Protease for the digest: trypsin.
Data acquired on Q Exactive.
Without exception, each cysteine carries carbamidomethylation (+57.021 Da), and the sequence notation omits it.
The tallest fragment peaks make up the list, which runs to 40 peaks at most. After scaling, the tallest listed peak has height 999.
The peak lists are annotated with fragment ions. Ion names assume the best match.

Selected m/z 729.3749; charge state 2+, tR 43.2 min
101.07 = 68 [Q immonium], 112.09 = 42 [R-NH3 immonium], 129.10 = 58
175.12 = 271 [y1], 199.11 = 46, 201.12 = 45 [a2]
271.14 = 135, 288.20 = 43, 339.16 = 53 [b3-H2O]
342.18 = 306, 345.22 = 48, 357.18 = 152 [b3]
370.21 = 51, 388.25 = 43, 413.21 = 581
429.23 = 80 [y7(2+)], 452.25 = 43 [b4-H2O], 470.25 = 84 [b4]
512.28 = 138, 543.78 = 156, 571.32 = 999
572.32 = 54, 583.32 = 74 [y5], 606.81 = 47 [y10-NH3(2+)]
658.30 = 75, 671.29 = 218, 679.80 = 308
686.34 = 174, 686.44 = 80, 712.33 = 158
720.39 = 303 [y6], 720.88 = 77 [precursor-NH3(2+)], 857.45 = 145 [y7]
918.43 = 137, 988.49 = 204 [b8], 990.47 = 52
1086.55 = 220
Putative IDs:
* EVQIMHHLTGHR [99%]
Bond coverage: 7 of 11
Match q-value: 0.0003